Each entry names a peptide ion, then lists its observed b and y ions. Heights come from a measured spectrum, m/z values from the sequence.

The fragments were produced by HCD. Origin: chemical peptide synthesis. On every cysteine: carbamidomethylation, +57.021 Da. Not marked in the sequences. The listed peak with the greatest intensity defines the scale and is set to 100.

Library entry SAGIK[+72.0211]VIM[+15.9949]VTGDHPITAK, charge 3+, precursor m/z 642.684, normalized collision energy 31
147.113 95 y1+
159.076 64 b2+
216.098 100 b3+
218.150 10 y2+
319.198 23 y3+
329.182 44 b4+
371.229 49 b7++
419.725 3 y8++
529.334 82 y5+
593.300 7 y11++
628.366 4 b6+
649.842 45 y12++
666.393 32 y6+
699.376 40 y13++
781.420 2 y7+
799.435 60 y14++
838.442 49 y8+
854.951 7 b16++
884.487 6 y16++
888.486 70 b8+
890.469 9 b17++
939.489 40 y9+
987.554 29 b9+
1038.558 35 y10+
1145.623 9 b11+
1185.593 13 y11+
1298.677 14 y12+

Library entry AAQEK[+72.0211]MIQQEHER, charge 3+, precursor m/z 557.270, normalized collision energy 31
143.081 83 b2+
175.119 100 y1+
221.114 5 y3++
271.140 23 b3+
304.162 36 y2+
349.664 4 y5++
366.173 2 b6++
400.183 15 b4+
413.694 22 y6++
422.715 1 b7++
470.236 55 y7++
535.756 49 y8++
570.263 38 y4+
600.299 9 b5+
635.814 26 y9++
683.825 2 b11++
698.322 51 y5+
700.335 46 y10++
731.339 11 b6+
748.346 6 b12++
764.365 27 y11++
799.883 9 y12++
826.380 74 y6+
939.464 43 y7+
1070.505 35 y8+
1270.621 11 y9+
1399.663 2 y10+

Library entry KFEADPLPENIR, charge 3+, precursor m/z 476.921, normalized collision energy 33
175.119 15 y1+
276.171 1 b2+
288.203 1 y2+
314.674 6 y5++
344.669 1 b6++
402.246 3 y3+
405.213 1 b3+
476.250 100 b4+
531.289 4 y4+
591.277 13 b5+
628.341 28 y5+
688.330 3 b6+
801.414 1 b7+

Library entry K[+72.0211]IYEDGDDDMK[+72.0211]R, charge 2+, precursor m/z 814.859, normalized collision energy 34
175.119 18 y1+
314.207 34 b2+
375.235 3 y2+
477.271 11 b3+
506.276 22 y3+
621.302 22 y4+
736.329 16 y5+
851.356 4 y6+
908.378 42 y7+
1023.405 35 y8+
1152.447 30 y9+
1315.511 100 y10+
1428.595 10 y11+

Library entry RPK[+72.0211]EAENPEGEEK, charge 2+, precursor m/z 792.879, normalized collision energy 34
147.113 42 y1+
276.155 61 y2+
462.219 57 y4+
688.315 43 y6+
783.400 46 b6+
897.442 100 b7+
1123.538 54 b9+
1180.559 32 b10+
1309.602 57 b11+
1438.645 32 b12+